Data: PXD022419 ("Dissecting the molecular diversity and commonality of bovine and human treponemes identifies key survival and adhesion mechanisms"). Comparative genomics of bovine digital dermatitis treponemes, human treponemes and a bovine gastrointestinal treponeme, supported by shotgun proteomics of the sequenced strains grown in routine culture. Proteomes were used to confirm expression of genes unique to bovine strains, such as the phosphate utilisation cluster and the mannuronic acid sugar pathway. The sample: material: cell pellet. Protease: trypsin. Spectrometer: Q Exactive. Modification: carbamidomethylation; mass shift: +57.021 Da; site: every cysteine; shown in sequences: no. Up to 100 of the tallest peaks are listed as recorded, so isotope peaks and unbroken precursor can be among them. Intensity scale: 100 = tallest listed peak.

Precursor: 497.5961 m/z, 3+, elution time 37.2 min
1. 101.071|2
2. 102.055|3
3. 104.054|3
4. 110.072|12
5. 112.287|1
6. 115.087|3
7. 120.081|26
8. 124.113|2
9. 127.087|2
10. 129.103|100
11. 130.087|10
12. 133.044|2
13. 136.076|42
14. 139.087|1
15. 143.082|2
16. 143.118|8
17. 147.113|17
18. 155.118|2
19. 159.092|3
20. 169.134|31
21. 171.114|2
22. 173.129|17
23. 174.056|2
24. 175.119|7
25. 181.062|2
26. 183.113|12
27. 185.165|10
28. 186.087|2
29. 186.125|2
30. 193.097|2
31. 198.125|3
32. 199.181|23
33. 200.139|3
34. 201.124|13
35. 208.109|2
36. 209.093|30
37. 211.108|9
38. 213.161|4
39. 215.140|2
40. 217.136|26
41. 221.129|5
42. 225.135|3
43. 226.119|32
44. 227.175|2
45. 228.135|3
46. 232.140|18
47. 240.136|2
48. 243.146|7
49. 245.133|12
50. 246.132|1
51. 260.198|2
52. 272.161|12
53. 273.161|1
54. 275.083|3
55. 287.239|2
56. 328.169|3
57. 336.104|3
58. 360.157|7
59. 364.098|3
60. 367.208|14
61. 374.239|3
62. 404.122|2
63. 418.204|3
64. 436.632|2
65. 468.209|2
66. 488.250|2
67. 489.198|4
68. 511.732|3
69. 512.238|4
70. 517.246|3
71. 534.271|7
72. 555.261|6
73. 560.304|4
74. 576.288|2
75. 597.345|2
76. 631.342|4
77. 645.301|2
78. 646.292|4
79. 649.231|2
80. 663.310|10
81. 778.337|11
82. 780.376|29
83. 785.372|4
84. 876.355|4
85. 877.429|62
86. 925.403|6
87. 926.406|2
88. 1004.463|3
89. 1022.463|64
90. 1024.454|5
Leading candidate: ILNKPFDECNLK
Match probability: 99%
PTMs: only the fixed ones | Molecular formula: C66H107N17O20S | Calculated monoisotopic mass: 1489.7599 Da | Precursor mass error: +4.4 ppm | Matched intensity: 38% | Cleavages seen: 9 of 11 | Observed mass: 1489.766 Da
Fragment assignments:
mz,ion
147.113,y1 +K
260.198,y2 +L
374.239,y3 +N
534.271,y4 +C
663.310,y5 +E
778.337,y6 +D
925.403,y7 +F
1022.463,y8 +P
511.732,y8++
227.175,b2 +IL
129.103,y1-H2O
130.087,y1-NH3
517.246,y4-NH3
645.301,y5-H2O
646.292,y5-NH3
1004.463,y8-H2O
199.181,a2
360.157,internal PFD
404.122,internal ECN
488.250,internal KPFD
489.198,internal PFDE
649.231,internal PFDEC
102.055,Imm-E
120.081,Imm-F
133.044,Imm-C(cam)
926.406,y7 isotope
Probable co-eluting peptide: LMTVAVPPQHADGR [z=3] - y1 175.119, y2 232.140, b2 245.133, y4 418.204, y5 555.261, y7 780.376, y8 877.429